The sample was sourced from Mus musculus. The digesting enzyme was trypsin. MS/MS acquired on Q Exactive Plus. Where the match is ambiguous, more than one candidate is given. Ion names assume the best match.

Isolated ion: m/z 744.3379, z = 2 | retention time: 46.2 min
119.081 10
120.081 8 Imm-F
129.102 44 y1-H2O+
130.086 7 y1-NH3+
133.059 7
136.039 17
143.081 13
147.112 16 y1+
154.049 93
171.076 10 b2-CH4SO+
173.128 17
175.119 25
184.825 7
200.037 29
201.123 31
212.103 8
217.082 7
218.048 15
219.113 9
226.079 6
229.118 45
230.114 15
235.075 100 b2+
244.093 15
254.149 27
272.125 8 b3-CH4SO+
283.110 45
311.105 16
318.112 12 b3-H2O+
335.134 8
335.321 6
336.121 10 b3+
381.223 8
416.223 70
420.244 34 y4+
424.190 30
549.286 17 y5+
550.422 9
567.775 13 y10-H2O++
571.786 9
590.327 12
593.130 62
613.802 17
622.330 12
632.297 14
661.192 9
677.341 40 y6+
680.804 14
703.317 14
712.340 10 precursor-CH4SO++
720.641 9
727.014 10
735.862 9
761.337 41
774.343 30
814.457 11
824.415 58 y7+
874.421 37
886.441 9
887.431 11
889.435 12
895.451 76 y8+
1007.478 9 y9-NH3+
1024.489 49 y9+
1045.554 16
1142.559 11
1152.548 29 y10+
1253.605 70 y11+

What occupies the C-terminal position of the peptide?
K, that is, lysine.

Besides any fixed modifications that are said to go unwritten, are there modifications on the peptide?
Yes, specifically oxidation on M2.

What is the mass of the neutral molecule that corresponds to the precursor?
The calculation (m/z − 1.00728) × 2 returns 1486.661 Da.

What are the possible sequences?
{"SM[+15.9949]TQEAFQESSVK": "99%"}

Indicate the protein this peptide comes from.
SUN domain-containing protein 2 (Sun2, Q8BJS4), residues 411 to 423.

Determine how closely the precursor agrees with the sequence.
The error is +0.2 ppm, given a calculated m/z of 744.3378.

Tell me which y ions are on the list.
y1, y4, y5, y6, y7, y8, y9, y10 and y11.

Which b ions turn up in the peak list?
b2 and b3.